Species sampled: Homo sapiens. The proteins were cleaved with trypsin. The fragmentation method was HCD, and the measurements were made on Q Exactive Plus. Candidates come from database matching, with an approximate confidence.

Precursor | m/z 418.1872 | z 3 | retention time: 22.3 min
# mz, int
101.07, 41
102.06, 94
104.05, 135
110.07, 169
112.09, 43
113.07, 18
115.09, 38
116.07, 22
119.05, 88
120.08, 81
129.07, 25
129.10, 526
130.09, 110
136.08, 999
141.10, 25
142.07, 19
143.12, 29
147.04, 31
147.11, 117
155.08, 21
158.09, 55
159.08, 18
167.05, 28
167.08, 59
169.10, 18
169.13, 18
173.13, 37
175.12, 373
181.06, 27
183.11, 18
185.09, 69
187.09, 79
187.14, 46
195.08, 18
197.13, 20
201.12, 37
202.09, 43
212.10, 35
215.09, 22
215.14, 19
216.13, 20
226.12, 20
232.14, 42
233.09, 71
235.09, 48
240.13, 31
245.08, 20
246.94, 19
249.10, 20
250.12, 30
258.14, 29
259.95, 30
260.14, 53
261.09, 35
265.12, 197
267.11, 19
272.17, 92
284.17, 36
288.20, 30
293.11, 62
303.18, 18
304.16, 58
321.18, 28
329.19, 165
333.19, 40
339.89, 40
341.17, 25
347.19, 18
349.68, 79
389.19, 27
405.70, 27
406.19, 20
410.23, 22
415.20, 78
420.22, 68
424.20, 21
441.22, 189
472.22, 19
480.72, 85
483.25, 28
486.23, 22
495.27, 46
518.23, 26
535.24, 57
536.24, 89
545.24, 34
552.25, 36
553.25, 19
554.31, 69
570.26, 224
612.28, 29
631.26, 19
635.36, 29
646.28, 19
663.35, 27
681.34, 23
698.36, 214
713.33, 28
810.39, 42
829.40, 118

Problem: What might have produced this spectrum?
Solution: YEMMKEHER
Estimated confidence: very high
Also possible: none

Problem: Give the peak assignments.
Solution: 102.06 = imm E, 104.05 = imm M, 110.07 = imm H, 112.09 = imm R-NH3, 136.08 = imm Y, 158.09 = y1-NH3+, 175.12 = y1+, 233.09 = int EM-CO, 240.13 = int KE-H2O, 249.10 = int EH-H2O, 258.14 = int KE, 261.09 = int EM, 265.12 = a2+, 267.11 = int EH, 293.11 = b2+, 304.16 = y2+, 341.17 = y5-NH3++, 349.68 = y5++, 415.20 = y6++, 424.20 = y3-NH3+, 441.22 = y3+, 480.72 = y7++, 536.24 = y8-H2O++, 545.24 = y8++, 552.25 = y4-H2O+, 570.26 = y4+, 698.36 = y5+, 829.40 = y6+
Probable second peptide in the scan: MKELSQDSTGR (3+, m/z 417.87): 232.14 = y2+, 260.14 = b2+, 333.19 = y3+, 389.19 = b3+, 420.22 = y4+, 535.24 = y5+